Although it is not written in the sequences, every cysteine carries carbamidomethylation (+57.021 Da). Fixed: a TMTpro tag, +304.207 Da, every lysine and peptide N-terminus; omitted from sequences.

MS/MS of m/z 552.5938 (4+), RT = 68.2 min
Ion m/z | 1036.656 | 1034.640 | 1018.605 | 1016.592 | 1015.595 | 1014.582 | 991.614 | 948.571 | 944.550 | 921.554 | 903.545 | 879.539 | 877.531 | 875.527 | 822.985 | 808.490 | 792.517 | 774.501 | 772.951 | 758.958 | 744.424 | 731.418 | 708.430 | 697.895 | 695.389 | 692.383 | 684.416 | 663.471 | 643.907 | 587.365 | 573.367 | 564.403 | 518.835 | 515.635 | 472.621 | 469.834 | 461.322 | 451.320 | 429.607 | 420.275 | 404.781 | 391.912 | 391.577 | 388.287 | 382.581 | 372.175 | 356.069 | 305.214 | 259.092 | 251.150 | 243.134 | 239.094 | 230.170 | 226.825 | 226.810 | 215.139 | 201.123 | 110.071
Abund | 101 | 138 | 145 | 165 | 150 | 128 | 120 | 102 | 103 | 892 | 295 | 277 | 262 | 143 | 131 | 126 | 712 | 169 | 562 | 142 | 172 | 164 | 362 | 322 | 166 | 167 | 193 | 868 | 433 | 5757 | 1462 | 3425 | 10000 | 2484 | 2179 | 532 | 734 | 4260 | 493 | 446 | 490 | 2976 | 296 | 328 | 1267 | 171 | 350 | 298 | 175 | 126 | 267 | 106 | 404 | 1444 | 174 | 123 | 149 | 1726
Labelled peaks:
518.835  b4++
587.365  b5++
451.320  y1
564.403  y2
391.912  b5+++
515.635  b8+++
472.621  b7+++
110.071  immonium H
921.554  y5
663.471  y3
461.322  b3++
792.517  y4
772.951  b8++
429.607  b6+++
404.781  b2++
643.907  b6++
708.430  b7++
305.214  cleaved tag
903.545  y5-H2O
243.134  internal IE
259.092  internal EE
372.175  internal IEE
774.501  y4-H2O
1034.640  y6
251.150  internal HI
215.139  internal IE-CO
1036.656  b4
Match: KALDHIEEVIK - secure
Modified residues: only the fixed ones; Formula: C82[13C]21H174N18[15N]6O27; Theoretical neutral mass: 2206.3507 Da; Precursor mass error: -2.1 ppm; Matched intensity: 80%; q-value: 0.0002; Protein match: DNA gyrase subunit A (gyrA, Q6MRR7); Protein positions: 386-396; Order taken from the database: K1-A2

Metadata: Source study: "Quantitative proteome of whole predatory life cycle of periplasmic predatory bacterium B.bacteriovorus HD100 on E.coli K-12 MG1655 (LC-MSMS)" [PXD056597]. This sample is of Bdellovibrio bacteriovorus HD100 origin. Sample details: strain: HD100 and K-12 MG1655; material: cell pellet; genotype: wild type; medium: Ca/HEPES buffer. The protein sample was treated with trypsin for digestion. MS/MS acquired on Orbitrap Fusion Lumos.